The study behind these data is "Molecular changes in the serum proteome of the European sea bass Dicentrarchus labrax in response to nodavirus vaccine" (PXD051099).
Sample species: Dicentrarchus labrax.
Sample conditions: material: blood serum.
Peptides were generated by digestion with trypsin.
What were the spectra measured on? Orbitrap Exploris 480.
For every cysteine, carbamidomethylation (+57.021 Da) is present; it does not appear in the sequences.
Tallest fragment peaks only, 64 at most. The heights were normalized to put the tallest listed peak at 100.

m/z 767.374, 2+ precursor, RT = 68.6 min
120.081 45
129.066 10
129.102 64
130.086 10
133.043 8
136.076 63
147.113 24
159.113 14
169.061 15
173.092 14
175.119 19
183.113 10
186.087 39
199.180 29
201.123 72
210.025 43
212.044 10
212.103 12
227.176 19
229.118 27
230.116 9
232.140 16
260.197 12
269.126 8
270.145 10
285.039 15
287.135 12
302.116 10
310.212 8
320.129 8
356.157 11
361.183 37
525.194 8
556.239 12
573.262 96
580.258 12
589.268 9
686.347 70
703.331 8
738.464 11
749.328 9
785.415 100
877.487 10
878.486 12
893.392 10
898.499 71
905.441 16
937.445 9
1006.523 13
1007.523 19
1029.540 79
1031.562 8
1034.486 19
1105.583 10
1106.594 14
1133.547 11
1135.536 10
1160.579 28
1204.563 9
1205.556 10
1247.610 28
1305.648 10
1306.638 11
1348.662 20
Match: GQTSMMIVLPDEGR
Match confidence: very high, 99%
Modified residues: none; Formula: C63H108N18O22S2; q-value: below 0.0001; From protein: Serpin domain-containing protein (LOC127368456, A0A8C4H2Q1); Protein positions: 263-276; Species: Dicentrarchus labrax; Precursor neutral mass: 1532.733 Da; Order taken from the database: G1-Q2, P10-D11
Interpreted peaks: y7+ at 785.415, y5+ at 573.262, y9+ at 1029.540, y8+ at 898.499, y6+ at 686.347, b2+ at 186.087, y3+ at 361.183, y10+ at 1160.579, y11+ at 1247.610, y12+ at 1348.662, y1+ at 175.119, y2+ at 232.140, b2-NH3+ at 169.061, internal QT-H2O at 212.103, y5-NH3+ at 556.239, b3+ at 287.135, b4-H2O+ at 356.157, internal TSM-H2O at 302.116, b7+ at 749.328, internal QT at 230.116, internal VLP at 310.212, b3-H2O+ at 269.126, internal TSM at 320.129